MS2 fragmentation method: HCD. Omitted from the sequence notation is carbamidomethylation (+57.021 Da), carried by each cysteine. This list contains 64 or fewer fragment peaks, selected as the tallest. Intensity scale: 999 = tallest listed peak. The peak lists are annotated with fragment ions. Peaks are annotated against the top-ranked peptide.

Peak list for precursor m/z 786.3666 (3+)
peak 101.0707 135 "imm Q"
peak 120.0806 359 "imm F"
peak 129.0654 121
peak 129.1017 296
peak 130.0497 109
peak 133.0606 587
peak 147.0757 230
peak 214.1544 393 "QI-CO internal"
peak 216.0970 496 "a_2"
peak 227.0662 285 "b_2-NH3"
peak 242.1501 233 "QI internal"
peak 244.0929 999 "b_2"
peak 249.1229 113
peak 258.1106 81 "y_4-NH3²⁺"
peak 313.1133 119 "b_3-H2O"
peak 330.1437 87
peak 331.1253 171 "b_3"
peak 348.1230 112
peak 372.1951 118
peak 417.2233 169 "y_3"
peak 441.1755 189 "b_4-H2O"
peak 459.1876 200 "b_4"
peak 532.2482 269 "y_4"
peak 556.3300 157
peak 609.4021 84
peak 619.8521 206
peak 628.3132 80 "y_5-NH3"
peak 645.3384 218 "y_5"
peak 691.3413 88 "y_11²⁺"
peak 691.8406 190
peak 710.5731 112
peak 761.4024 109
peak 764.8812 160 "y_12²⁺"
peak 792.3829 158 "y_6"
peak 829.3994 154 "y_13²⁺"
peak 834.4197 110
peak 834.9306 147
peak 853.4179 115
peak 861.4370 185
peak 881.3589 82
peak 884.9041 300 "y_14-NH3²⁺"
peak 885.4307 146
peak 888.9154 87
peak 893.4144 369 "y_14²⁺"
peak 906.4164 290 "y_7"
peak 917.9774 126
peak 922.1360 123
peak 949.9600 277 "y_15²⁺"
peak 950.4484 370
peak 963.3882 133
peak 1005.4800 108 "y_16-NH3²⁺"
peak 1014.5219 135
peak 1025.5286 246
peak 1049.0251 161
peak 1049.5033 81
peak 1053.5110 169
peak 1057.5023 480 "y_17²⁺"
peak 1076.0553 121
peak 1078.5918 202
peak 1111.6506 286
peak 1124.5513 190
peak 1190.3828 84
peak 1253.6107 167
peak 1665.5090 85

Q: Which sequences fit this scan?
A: DQSQIQEFKEAFNM(+15.99)IDQNR (0.99)

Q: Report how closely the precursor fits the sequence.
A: The m/z calculates to 786.3657, so the error is +1.1 ppm.

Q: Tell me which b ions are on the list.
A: b2, b3 and b4.

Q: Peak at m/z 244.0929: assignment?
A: The peak at m/z 244.0929 belongs to b_2, i.e. the first 2 residues (DQ), charge 1+.

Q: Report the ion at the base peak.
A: The ion b_2 accounts for m/z 244.0929: the first 2 residues (DQ), charge 1+.